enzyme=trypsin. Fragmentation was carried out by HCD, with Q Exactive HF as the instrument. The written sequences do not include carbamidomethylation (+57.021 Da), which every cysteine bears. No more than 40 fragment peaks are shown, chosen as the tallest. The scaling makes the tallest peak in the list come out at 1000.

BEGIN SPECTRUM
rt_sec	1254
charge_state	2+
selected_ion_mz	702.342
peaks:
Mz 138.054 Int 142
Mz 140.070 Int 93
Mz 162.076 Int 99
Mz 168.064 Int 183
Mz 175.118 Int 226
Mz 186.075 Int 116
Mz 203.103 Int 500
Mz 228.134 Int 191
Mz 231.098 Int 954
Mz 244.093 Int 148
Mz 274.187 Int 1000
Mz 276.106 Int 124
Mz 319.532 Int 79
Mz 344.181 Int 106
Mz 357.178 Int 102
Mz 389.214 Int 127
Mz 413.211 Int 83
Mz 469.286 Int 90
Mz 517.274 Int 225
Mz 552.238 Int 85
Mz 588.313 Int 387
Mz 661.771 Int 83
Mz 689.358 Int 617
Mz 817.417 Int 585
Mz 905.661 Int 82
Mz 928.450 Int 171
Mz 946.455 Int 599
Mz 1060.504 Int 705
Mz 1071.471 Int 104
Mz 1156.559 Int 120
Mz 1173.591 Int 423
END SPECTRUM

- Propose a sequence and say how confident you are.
  TELNEQTAQDVR
Posterior probability: 99%

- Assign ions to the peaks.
  m/z 175.118: y(1)
m/z 274.187: y(2)
m/z 389.214: y(3)
m/z 517.274: y(4)
m/z 588.313: y(5)
m/z 689.358: y(6)
m/z 817.417: y(7)
m/z 946.455: y(8)
m/z 1060.504: y(9)
m/z 1173.591: y(10)
m/z 231.098: b(2)
m/z 344.181: b(3)
m/z 928.450: y(8)-H2O
m/z 1156.559: y(10)-NH3
m/z 203.103: a(2)
m/z 228.134: LN internal
m/z 244.093: NE internal
m/z 357.178: ELN internal

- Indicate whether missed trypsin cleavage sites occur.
  None present.

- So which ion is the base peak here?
  The ion observed at m/z 274.187 is y(2). It represents the last 2 residues (VR), charge 1+.